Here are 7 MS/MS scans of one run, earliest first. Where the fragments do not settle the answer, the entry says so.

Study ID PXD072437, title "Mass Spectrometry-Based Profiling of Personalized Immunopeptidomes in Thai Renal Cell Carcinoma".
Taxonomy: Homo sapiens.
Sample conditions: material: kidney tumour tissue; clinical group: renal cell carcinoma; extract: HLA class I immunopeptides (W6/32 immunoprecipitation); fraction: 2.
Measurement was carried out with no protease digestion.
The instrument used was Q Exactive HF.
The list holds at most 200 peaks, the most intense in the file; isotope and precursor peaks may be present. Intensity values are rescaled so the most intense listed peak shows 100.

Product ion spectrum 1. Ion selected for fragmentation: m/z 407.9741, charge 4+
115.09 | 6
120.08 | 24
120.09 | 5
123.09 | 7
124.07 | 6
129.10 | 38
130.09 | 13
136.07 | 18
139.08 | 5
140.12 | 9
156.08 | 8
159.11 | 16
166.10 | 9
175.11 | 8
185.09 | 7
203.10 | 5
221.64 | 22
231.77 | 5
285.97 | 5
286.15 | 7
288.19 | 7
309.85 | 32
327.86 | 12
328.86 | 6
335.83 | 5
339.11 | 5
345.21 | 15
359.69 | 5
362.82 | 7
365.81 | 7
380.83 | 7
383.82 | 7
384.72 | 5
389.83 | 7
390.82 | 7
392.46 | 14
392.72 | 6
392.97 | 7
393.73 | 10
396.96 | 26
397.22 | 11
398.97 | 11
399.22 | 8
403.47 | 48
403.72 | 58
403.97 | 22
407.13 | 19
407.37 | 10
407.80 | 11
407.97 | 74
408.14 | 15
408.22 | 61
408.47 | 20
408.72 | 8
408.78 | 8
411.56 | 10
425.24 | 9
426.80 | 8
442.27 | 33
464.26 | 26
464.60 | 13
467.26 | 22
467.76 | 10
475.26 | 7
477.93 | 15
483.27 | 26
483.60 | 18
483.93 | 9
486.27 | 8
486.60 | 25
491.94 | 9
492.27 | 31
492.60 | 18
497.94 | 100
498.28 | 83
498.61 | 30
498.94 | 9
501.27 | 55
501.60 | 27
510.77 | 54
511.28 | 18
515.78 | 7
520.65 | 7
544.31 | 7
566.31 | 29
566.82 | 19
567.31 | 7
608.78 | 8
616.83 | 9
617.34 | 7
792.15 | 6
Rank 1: no confident match

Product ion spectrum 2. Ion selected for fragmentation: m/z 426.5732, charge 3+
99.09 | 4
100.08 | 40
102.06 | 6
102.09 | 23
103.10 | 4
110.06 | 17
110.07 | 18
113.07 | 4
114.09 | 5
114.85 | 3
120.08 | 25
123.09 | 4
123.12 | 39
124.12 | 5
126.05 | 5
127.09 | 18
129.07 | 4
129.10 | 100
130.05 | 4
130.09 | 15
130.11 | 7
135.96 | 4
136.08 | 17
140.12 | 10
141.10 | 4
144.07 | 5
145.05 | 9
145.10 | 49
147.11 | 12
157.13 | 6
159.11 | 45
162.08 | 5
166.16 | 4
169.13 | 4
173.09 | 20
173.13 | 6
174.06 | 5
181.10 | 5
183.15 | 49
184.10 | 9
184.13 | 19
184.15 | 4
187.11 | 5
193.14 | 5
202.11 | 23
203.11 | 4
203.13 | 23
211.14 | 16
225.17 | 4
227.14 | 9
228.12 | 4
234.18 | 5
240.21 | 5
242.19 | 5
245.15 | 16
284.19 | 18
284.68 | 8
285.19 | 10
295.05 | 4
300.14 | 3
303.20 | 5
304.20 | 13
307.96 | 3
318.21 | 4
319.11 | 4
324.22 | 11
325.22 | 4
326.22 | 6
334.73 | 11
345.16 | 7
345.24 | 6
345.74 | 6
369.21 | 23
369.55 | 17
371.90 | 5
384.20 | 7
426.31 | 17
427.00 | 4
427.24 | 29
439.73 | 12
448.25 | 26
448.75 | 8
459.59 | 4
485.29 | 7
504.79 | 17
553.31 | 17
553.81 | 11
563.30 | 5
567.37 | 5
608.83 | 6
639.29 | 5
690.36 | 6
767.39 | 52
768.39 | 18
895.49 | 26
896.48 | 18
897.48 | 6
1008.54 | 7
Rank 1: ATPLKGFMREK, secure, 99%
Modifications: none | Protein: Bifunctional 3'-phosphoadenosine 5'-phosphosulfate synthase 2 (PAPSS2, O95340) | Organism: Homo sapiens | Order not fixed by the main ion series: A1-T2, G6-F7, M8-E10
Annotated peaks:
m/z 129.10: y1-H2O
m/z 767.39: y6
m/z 145.10: a2
m/z 448.25: y7 2+
m/z 895.49: y7
m/z 120.08: immonium F
m/z 369.21: y9 3+
m/z 173.09: b2
m/z 768.39: y6 13C
m/z 369.55: y9 3+ 13C
m/z 504.79: y8 2+
m/z 553.31: y9 2+
m/z 130.09: y1-NH3
m/z 147.11: y1
m/z 439.73: y7-NH3 2+
m/z 553.81: y9 2+ 13C
m/z 448.75: y7 2+ 13C
m/z 130.11: y1-H2O 13C
m/z 384.20: y6 2+
m/z 102.06: immonium E
m/z 563.30: y4

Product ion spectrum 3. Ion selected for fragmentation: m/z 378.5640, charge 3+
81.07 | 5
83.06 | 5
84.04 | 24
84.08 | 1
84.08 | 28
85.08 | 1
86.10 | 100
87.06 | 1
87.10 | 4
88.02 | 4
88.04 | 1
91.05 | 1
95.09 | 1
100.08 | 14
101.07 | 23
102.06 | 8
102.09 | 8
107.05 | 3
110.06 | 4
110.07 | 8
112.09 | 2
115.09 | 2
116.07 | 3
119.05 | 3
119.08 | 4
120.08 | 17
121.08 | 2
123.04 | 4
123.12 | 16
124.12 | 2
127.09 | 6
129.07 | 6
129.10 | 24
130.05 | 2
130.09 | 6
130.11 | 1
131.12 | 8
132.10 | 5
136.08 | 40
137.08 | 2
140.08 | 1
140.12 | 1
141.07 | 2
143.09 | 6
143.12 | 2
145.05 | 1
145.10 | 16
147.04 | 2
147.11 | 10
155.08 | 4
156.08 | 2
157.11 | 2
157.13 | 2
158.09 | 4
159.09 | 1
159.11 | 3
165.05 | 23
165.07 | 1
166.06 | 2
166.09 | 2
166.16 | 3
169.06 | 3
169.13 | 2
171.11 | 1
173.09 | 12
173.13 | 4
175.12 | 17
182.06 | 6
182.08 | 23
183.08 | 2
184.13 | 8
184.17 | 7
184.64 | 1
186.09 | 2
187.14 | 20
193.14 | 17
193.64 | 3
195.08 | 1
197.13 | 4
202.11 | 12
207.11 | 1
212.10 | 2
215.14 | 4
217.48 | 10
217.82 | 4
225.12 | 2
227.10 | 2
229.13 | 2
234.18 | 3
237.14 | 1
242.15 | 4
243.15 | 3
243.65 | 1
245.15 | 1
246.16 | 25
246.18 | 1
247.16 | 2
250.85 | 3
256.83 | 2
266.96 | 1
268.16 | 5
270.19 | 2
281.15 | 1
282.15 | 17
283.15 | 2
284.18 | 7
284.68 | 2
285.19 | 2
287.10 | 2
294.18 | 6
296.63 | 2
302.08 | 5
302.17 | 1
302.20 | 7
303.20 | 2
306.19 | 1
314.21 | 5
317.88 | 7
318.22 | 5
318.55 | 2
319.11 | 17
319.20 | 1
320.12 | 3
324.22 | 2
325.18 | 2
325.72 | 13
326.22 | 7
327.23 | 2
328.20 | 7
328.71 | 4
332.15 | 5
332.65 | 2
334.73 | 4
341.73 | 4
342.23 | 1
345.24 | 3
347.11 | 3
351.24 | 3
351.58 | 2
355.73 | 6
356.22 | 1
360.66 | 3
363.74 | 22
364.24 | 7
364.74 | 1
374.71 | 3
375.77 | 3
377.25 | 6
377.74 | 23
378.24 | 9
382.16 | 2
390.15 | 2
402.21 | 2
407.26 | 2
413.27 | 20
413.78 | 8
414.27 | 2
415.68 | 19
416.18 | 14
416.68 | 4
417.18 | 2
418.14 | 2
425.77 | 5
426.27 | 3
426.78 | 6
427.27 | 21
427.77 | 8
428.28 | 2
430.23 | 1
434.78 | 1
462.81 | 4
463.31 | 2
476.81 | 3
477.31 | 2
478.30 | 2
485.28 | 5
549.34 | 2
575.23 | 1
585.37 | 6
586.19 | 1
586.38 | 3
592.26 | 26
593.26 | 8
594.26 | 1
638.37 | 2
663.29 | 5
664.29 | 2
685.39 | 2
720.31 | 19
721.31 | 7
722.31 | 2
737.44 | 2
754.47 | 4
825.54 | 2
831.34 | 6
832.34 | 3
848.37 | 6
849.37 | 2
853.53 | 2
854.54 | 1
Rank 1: RRLQTVVVY, probable, 90%
Modifications: none | Protein: Cell cycle and apoptosis regulator protein 2 (CCAR2, Q8N163) | Organism: Homo sapiens | Order not fixed by the main ion series: L3-T5
Annotated peaks:
m/z 86.10: immonium L/I
m/z 136.08: immonium Y
m/z 84.04: immonium Q-NH3
m/z 182.08: y1
m/z 101.07: immonium Q
m/z 427.27: b7 2+
m/z 427.77: b7 2+ 13C
m/z 328.20: b5 2+
m/z 87.10: immonium L/I 13C
m/z 754.47: b6
m/z 328.71: b5 2+ 13C
m/z 476.81: b8 2+
m/z 112.09: immonium R-NH3
m/z 137.08: immonium Y 13C
m/z 477.31: b8 2+ 13C
m/z 853.53: b7
m/z 737.44: b6-NH3
m/z 157.11: b2 2+
m/z 428.28: b7 2+ 13C2
m/z 183.08: y1 13C
m/z 281.15: y2
m/z 854.54: b7 13C
m/z 319.20: b5-H2O 2+

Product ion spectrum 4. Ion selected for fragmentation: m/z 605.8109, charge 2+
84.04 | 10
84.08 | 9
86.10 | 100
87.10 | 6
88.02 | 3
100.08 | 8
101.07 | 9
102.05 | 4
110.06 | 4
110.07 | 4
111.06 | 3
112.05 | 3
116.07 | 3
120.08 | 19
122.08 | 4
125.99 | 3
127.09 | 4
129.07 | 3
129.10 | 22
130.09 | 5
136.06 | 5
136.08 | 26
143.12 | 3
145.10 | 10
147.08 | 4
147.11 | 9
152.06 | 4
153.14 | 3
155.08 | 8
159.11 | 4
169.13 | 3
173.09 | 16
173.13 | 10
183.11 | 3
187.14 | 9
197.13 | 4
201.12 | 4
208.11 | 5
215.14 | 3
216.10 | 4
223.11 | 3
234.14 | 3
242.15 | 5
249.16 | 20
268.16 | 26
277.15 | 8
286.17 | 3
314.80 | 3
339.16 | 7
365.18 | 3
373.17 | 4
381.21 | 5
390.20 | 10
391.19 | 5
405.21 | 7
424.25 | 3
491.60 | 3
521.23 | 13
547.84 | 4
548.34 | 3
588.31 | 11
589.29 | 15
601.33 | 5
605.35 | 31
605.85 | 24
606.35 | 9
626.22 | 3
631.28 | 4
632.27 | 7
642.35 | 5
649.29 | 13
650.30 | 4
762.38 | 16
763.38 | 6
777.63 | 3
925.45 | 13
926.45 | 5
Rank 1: ATLYIQMNEK, secure, 99%
Modifications: none | Protein: E3 SUMO-protein ligase PIAS1 (PIAS1, O75925) | Organism: Homo sapiens | Order not fixed by the main ion series: A1-T2, N8-E9
Annotated peaks:
m/z 86.10: immonium L/I
m/z 136.08: immonium Y
m/z 268.16: b3-H2O
m/z 129.10: y1-H2O
m/z 249.16: internal LY-CO
m/z 762.38: y6
m/z 173.09: b2
m/z 925.45: y7
m/z 521.23: y4
m/z 649.29: y5
m/z 390.20: y3
m/z 145.10: a2
m/z 84.04: immonium E-H2O
m/z 84.08: immonium K-NH3
m/z 187.14: internal TL-CO
m/z 147.11: y1
m/z 101.07: immonium Q
m/z 277.15: internal LY
m/z 155.08: b2-H2O
m/z 405.21: internal YIQ
m/z 632.27: y5-NH3
m/z 763.38: y6 13C
m/z 87.10: immonium L/I 13C
m/z 242.15: internal IQ
m/z 926.45: y7 13C
m/z 130.09: y1-NH3
m/z 631.28: y5-H2O
m/z 197.13: internal TL-H2O
m/z 373.17: y3-NH3
m/z 102.05: immonium E
m/z 650.30: y5 13C
m/z 286.17: b3
m/z 215.14: internal TL

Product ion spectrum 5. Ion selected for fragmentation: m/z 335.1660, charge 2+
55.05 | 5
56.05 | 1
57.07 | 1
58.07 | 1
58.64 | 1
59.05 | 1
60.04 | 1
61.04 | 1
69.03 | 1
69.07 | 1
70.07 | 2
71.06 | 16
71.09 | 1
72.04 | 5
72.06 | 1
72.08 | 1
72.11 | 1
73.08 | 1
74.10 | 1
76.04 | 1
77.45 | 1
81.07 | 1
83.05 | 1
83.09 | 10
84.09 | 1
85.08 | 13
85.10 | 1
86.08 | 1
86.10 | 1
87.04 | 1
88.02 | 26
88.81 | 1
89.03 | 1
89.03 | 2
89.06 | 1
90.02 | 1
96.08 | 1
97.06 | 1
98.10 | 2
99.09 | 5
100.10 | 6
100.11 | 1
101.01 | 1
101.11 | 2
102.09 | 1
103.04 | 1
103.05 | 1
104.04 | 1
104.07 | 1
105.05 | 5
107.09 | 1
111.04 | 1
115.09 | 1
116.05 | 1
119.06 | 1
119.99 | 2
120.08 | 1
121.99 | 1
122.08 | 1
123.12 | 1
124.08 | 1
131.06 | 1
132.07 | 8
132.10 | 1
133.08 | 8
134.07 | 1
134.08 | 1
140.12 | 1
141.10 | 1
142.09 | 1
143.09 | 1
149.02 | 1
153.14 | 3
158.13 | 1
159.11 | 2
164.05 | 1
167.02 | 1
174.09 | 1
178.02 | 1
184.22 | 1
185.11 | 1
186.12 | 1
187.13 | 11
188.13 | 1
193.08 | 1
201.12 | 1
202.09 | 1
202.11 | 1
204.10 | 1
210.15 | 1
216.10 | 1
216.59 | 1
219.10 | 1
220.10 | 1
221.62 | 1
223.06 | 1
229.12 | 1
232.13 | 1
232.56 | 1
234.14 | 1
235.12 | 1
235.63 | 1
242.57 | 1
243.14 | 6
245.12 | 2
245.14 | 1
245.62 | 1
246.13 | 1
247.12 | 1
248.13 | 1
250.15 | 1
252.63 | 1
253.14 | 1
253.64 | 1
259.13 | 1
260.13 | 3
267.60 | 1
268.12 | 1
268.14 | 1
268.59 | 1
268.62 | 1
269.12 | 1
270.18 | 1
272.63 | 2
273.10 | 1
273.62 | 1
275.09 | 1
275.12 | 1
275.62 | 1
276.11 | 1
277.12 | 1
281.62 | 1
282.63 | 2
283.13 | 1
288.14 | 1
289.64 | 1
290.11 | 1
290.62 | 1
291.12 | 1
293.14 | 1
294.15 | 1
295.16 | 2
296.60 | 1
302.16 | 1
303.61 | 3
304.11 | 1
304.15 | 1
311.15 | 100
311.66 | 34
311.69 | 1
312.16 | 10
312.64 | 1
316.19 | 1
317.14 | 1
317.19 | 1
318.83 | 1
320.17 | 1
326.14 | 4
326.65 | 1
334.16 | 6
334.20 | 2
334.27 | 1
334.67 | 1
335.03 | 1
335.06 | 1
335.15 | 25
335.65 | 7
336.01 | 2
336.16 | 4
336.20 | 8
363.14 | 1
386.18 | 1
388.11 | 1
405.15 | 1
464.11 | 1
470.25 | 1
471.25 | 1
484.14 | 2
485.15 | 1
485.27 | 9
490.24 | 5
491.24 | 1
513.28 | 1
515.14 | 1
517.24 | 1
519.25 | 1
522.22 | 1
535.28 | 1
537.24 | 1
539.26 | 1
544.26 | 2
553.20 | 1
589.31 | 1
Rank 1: no reliable match

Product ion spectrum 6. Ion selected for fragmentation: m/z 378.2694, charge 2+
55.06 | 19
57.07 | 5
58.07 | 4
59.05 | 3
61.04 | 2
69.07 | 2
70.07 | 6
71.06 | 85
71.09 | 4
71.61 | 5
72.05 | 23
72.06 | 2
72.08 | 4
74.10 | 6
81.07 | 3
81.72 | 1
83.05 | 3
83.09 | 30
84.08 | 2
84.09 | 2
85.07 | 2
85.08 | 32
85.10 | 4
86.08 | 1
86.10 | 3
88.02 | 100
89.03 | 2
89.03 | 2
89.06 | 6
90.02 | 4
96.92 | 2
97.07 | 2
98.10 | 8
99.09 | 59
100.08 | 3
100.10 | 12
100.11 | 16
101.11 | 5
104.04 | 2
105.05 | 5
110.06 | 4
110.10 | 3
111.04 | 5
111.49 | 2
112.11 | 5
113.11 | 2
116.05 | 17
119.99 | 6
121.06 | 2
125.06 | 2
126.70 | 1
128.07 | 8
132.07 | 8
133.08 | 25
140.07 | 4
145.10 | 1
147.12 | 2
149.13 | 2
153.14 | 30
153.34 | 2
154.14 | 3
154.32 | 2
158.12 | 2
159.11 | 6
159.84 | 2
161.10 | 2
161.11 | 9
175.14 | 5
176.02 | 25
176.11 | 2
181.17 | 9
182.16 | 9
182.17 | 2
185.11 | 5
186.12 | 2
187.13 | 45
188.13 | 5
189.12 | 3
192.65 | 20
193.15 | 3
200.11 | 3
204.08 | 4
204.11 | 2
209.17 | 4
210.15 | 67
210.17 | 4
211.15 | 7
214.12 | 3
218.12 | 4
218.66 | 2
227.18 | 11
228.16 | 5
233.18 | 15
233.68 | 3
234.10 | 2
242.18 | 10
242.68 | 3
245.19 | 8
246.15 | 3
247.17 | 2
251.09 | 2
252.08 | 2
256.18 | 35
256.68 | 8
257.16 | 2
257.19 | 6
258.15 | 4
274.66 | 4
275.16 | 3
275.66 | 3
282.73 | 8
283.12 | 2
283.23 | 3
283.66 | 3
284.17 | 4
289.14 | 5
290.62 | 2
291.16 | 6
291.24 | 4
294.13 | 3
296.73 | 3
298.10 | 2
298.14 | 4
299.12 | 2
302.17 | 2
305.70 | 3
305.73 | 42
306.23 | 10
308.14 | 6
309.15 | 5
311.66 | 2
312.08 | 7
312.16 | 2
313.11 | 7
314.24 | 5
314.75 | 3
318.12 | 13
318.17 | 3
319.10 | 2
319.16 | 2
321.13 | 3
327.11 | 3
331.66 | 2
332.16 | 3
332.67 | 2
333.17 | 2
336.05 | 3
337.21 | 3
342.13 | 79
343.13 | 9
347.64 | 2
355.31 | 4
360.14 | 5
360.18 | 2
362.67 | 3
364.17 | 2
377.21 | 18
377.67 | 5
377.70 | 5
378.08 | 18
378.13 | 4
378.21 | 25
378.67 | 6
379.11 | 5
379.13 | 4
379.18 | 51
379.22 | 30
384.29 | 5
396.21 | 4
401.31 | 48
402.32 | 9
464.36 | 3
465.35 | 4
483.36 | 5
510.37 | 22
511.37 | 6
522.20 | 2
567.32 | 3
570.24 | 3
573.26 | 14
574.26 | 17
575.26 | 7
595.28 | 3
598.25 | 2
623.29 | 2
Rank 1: not identified

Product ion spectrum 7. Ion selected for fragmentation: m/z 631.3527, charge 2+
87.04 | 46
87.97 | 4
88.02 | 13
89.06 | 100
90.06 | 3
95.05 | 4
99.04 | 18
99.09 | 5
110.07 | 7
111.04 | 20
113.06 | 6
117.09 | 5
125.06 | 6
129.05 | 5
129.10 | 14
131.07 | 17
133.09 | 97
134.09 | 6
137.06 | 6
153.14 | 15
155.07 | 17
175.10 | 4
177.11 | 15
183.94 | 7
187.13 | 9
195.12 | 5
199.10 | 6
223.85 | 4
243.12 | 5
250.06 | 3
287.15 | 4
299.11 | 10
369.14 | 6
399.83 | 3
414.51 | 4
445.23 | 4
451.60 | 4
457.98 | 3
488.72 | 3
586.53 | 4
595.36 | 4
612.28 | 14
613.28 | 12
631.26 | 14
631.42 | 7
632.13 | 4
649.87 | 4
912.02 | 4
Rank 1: not identified